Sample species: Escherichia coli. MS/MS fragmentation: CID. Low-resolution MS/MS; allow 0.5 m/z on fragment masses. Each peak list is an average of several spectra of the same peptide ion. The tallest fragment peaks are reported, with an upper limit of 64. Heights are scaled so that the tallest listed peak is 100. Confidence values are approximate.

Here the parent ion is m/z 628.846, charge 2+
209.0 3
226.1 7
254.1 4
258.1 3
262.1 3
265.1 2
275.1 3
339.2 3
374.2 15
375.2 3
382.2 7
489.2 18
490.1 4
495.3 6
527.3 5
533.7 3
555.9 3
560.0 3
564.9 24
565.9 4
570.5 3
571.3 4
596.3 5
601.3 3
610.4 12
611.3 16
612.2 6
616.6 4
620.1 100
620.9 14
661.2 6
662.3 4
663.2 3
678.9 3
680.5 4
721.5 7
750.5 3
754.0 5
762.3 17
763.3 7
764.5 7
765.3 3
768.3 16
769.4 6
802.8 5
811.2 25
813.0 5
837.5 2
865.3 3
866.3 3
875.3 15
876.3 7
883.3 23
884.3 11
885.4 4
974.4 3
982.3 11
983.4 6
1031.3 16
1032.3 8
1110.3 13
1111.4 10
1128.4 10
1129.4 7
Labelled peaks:
209.0	b(2)-NH3
226.1	b(2)
258.1	y(2)-NH3
265.1	b(3)-H2O
275.1	y(2)
374.2	y(3)
375.2	y(3) iso1
382.2	b(4)
489.2	y(4)
490.1	y(4) iso1
495.3	b(5)
564.9	y(11)^2
596.3	b(6)
620.1	precursor-H2O^2
661.2	y(6)
662.3	y(6) iso1
762.3	y(7)
763.3	y(7) iso1
768.3	b(8)
769.4	b(8) iso1
865.3	b(9)-H2O
875.3	y(8)
876.3	y(8) iso1
883.3	b(9)
884.3	b(9) iso1
974.4	y(9)
982.3	b(10)
983.4	b(10) iso1
1031.3	y(10)
1032.3	y(10) iso1
1110.3	b(11)
1111.4	b(11) iso1
1128.4	y(11)
1129.4	y(11) iso1
Proposed sequence: KPGVITGDDVQK
Chance of being right: 0.99
Molecular formula: C54H93N15O19
Protein: Fructose-bisphosphate aldolase class 2 (fbaA, P0AB71)
Stretches of unproven order: G7-D8